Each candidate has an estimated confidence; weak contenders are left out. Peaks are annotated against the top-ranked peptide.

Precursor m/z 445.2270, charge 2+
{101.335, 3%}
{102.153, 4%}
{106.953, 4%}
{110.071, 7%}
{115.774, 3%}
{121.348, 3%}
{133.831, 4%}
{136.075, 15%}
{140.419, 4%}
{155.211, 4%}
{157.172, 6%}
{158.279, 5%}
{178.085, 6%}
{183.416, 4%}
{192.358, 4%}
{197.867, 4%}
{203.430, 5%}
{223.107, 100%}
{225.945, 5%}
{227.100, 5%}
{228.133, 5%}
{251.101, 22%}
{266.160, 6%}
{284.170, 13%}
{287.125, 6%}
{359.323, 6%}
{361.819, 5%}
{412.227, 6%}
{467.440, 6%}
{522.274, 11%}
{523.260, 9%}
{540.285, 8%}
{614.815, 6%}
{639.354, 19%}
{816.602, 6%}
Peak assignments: 284.170 -> y2, 412.227 -> y3, 540.285 -> y4, 639.354 -> y5, 251.101 -> b2, 266.160 -> y2-18, 522.274 -> y4-18, 523.260 -> y4-17, 223.107 -> a2, 228.133 -> internal-VQ, 110.071 -> immonium H, 136.075 -> immonium Y
Candidates, best first:
1. SYVQQHK [very strong]
Mods: none | Formula: C39H60N12O12 | Precursor error: -6.6 ppm | Share of listed intensity explained: 68% | Bond coverage: 4 of 6 | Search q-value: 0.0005 | Protein: Peptidase subfamily M20A peptidase dimerisation domain protein (Fjoh_1360, A5FK78) | Observed mass: 888.439 Da | Residues the ladder does not order: S1-Y2, H6-K7

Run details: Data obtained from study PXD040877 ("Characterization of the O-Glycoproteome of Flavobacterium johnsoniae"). The sample was prepared from Flavobacterium johnsoniae UW101. The protease here was trypsin. The measurements were made on Orbitrap Fusion Lumos.